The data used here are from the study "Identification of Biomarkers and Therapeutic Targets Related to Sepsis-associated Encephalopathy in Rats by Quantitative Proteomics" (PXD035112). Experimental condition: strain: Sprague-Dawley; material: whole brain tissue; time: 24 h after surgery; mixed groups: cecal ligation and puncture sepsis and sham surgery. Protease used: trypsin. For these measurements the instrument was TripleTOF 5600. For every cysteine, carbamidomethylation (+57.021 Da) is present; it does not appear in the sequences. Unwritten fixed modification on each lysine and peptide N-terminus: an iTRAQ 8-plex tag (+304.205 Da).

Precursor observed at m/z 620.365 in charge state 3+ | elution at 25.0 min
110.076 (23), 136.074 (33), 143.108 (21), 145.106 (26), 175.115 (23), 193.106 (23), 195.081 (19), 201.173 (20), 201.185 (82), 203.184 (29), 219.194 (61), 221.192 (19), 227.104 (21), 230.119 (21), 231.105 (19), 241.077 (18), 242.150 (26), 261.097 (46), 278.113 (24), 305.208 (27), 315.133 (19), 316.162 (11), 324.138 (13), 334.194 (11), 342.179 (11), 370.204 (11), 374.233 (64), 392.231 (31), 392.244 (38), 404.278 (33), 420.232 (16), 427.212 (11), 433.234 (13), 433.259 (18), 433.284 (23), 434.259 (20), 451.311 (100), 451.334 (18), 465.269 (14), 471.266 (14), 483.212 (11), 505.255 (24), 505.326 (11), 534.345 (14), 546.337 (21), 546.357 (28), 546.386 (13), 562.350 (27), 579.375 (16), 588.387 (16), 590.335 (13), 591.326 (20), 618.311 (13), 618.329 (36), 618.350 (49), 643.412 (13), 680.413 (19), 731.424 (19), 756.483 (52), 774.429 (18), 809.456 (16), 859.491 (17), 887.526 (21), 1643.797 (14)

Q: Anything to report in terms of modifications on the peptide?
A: No, none to report.

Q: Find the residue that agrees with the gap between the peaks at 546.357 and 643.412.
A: For a gap of 97.055, the match is proline (P), with residue mass 97.053.

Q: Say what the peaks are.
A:
  451.311 y1
  588.387 y2
  774.429 y4
  546.357 b2
  643.412 b3
  756.483 b4
  887.526 b5
  305.208 whole tag

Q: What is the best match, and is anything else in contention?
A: QLPLMVVGEHK
Match confidence: firm